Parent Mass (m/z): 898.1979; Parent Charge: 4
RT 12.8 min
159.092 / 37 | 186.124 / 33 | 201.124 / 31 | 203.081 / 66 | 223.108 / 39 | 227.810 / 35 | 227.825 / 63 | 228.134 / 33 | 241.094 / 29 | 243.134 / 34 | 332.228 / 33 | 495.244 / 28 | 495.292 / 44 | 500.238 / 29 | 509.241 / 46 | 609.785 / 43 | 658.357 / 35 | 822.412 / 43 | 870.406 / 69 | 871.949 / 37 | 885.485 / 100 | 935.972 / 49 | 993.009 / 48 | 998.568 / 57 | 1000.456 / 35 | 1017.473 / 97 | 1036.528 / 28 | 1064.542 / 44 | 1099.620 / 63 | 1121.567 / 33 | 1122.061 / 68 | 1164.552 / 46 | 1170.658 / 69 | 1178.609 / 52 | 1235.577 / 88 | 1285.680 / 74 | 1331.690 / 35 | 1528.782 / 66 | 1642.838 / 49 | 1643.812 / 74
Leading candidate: KDLGNGNGNFFALNGSIEVNGWDATLGGLYYGKK [almost certain, 99%]
Modifications: none | Monoisotopic mass: 3588.7637 Da | Error: -0.3 ppm | Explained intensity: 71% | Bonds covered: 17 of 33 | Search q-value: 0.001
Matched peaks:
885.485: y8+
1017.473: b10+
1235.577: b12+
1285.680: y12+
870.406: b9+
1170.658: y11+
1122.061: y21++ isotope
1528.782: y14+
1099.620: y10+
998.568: y9+
1642.838: y15+
935.972: y17++
1164.552: b11+
509.241: b10++
495.292: y4+
1064.542: y20++
609.785: b12-NH3++
159.092: immonium W
658.357: y5+
1000.456: b10-NH3+
243.134: internal IE
332.228: y3+
1121.567: y21++
186.124: internal GK
228.134: internal LN
201.124: internal SI
500.238: b10-H2O++

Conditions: This sample is of Campylobacter jejuni origin. Experimental condition: material: bacterial colonies isolated from retail chicken meat; medium: selective agar, microaerobic, 37 °C; extract: whole-cell lysate, in-gel trypsin digest. Enzyme: trypsin. Which instrument? Orbitrap Exploris 240.